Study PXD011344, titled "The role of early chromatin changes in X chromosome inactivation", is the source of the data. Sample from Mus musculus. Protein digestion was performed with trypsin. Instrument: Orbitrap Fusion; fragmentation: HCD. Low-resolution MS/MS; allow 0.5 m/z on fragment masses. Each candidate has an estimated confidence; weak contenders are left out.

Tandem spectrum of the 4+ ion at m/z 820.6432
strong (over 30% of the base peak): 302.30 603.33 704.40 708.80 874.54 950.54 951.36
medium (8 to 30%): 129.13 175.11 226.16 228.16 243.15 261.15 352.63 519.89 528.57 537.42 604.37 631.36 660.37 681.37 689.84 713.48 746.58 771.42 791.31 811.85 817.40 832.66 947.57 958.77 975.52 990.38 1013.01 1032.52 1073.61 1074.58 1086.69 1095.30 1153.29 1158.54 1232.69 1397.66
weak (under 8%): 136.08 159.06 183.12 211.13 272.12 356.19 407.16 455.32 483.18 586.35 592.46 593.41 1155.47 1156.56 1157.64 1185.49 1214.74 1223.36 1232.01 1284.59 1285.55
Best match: VQVERS[+79.9663]PGGTPLNNKENMDTGTGLTPVMTR, probability 0.80; else VQVERSPGGT[+79.9663]PLNNKENMDTGTGLTPVMTR, probability 0.15
Localization is not certain.
Source protein: Proline-rich protein 11 (Prr11, Q8BHE0)
Assignments for the first candidate: 175.11 (y1) | 407.16 (y3) | 603.33 (y5) | 302.30 (y5(2+)) | 704.40 (y6) | 352.63 (y6(2+)) | 817.40 (y7) | 874.54 (y8) | 975.52 (y9) | 1032.52 (y10) | 811.85 (y15(2+)) | 660.37 (y18(3+)) | 1095.30 (y20(2+)) | 228.16 (b2) | 990.38 (b9) | 708.80 (b13(2+)) | 1153.29 (b21(2+)) | 1232.01 (b23(2+)) | 958.77 (b27(3+)) | 586.35 (y5-NH3) | 211.13 (b2-NH3) | 681.37 (b6-H3PO4) | 1284.59 (b12-NH3) | 1397.66 (b13-H2O) | 604.37 (y5 13C)